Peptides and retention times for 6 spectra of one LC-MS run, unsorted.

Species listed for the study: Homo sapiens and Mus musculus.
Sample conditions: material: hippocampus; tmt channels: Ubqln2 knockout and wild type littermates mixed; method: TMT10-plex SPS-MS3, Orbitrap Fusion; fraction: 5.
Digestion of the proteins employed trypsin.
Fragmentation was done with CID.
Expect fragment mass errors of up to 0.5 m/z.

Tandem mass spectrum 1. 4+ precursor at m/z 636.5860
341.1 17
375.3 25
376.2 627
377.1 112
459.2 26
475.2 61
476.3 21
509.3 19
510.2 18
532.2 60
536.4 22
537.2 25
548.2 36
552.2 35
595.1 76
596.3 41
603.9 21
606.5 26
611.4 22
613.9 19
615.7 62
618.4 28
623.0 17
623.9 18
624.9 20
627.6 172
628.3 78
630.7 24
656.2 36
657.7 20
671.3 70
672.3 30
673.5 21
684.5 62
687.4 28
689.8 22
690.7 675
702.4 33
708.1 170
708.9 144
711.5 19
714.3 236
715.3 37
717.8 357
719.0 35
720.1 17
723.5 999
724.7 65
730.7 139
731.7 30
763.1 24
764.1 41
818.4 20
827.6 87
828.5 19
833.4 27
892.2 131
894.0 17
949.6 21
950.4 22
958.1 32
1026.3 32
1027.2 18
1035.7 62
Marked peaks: y1 = 376.2, b12(2+) = 714.3, b15(2+) = 892.2, y1+i = 377.1, b14(2+) = 827.6, y10(2+) = 684.5, y2 = 475.2, y3 = 532.2, b5 = 687.4, y2+i = 476.3, b16(2+) = 949.6
Best match: (tmt)-STIGVMVTASHNPEEDNGVK(tmt) - 99%
Eluted at 95.0 min

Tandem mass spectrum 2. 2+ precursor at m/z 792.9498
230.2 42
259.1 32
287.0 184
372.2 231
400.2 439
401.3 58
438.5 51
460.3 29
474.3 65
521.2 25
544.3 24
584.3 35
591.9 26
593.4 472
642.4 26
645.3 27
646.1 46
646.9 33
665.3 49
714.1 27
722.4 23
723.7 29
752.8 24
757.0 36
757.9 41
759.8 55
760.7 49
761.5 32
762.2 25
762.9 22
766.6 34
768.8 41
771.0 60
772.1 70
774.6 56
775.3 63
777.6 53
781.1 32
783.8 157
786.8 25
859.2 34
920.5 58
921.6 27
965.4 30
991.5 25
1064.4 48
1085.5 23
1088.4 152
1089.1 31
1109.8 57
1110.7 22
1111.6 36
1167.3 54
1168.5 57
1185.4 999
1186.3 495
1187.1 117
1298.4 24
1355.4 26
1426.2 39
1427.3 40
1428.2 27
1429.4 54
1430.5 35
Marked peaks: y13 = 1185.4, y13+i = 1186.3, y13(2+) = 593.4, b2 = 400.2, a2 = 372.2, b1 = 287.0, parent-H2O(2+) = 783.8, y12 = 1088.4, b2+i = 401.3, y13-NH3 = 1168.5, b5 = 665.3, b10 = 1064.4, a1 = 259.1, b9 = 965.4, y5 = 521.2, y11 = 991.5, b6 = 722.4
Best match: (tmt)-GLPPAGATAVSTASR - 99%
Eluted at 65.1 min

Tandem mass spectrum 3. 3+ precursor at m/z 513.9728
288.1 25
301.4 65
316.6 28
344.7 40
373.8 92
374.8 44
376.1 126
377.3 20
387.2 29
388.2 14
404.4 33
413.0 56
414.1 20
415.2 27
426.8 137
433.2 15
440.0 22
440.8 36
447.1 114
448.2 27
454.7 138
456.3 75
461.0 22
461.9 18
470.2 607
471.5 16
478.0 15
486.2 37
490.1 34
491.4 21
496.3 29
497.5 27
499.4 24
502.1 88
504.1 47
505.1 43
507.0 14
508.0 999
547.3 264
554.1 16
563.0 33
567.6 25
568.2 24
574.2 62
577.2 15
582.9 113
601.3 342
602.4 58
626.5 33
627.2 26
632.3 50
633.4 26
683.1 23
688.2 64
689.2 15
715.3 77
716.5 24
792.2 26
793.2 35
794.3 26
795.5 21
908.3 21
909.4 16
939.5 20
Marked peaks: parent-H2O(3+) = 508.0, b6(2+) = 470.2, y3 = 601.3, b5(2+) = 426.8, y1 = 376.1, b8(2+) = 582.9, b4 = 715.3, y4 = 688.2, y3+i = 602.4, y2 = 504.1, y2-H2O = 486.2, b2 = 490.1, b6 = 939.5, y1+i = 377.3, y4+i = 689.2
Best match: (tmt)-FLPQHSPQK(tmt) - 99%
Eluted at 61.5 min

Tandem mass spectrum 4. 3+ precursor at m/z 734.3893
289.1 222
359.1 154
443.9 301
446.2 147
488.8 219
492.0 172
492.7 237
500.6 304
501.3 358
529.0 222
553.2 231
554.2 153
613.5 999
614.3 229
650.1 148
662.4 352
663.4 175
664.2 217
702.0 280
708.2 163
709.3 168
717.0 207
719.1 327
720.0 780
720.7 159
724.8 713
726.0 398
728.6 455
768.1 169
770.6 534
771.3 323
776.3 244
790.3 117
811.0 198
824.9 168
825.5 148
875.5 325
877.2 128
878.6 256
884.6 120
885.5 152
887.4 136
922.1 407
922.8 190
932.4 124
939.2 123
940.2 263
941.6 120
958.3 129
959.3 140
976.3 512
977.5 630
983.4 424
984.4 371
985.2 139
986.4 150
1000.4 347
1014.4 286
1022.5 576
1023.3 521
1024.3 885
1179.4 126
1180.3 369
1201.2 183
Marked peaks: y11(2+) = 613.5, y15(2+) = 770.6, b8 = 976.3, parent-H2O(3+) = 728.6, y18(2+) or b16(2+) = 922.1, y9(2+) = 501.3, y9 = 1000.4, b5 = 719.1, b18(2+) = 1014.4, y17(2+) = 878.6, b6 = 776.3, y5 = 553.2, y12(2+) = 664.2, y6 = 709.3, b14(2+) = 824.9, y3 or b1 = 359.1, b11(2+) = 650.1, b2 = 446.2, b8-H2O = 958.3
Best match: (tmt)-ESSEGGVTPQPPPRPPSPR - 99%
Eluted at 50.0 min

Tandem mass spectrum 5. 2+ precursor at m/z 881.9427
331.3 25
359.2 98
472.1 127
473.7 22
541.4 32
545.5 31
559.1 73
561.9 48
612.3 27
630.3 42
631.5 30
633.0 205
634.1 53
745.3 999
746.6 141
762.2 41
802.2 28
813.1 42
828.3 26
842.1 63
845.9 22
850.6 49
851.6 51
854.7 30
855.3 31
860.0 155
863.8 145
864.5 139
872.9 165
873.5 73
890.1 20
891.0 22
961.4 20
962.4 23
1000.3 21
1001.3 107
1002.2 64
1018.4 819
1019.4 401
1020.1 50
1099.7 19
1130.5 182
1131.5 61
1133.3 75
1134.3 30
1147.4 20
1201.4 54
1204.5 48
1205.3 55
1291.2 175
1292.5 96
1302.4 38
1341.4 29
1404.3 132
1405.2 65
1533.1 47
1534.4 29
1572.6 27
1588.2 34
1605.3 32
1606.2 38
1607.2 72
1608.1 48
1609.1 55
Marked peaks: b5 = 745.3, y10 = 1018.4, y10+i = 1019.4, y6 = 633.0, b9 = 1130.5, y13 = 1291.2, parent-H2O(2+) = 872.9, y14 = 1404.3, b2 = 472.1, b8 = 1001.3, b1 = 359.2, y11 = 1133.3, b3 = 559.1, y14+i = 1405.2, b8+i = 1002.2, b9+i = 1131.5, b10 = 1201.4, y6+i = 634.1, y12 = 1204.5, y5 = 561.9, b4 = 630.3, y7 = 762.2, b11 = 1302.4, b7-H2O = 855.3, y11+i = 1134.3, b12-H2O = 1341.4, b6 = 802.2, b4-H2O = 612.3, y10-H2O = 1000.3, y9 = 961.4, y8 = 890.1
Best match: (tmt)-ELSADGAQEATGTQR - 99%
Eluted at 32.8 min

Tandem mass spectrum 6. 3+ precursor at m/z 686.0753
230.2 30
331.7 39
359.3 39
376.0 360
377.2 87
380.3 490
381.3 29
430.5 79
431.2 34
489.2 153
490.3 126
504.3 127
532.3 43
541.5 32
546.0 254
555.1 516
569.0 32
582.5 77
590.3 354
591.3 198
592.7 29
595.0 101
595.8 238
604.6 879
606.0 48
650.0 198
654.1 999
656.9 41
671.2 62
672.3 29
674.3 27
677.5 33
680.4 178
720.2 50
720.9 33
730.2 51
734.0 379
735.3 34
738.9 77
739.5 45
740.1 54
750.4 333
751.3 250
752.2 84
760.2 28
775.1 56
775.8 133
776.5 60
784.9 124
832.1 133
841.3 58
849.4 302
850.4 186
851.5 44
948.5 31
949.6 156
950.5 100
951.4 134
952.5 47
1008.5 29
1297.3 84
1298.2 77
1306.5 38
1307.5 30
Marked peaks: b8(2+) = 654.1, b7(2+) = 604.6, b6(2+) = 555.1, b3(2+) = 380.3, b9(2+) = 734.0, y1 or y4(2+) = 376.0, y3 = 590.3, y4 = 750.4, y5 = 849.4, b6-H2O(2+) = 546.0, b7-NH3(2+) or b7-H2O(2+) = 595.8, y5+i = 850.4, y2 = 489.2, b10-NH3(2+) or b10-H2O(2+) = 775.8, b11-H2O(2+) = 832.1, b5(2+) = 504.3, b10(2+) = 784.9, y11(2+) = 735.3, y6 = 948.5
Best match: (tmt)-K(tmt)GDTFTVVC(cam)TIK(tmt) - 99%
Eluted at 113.1 min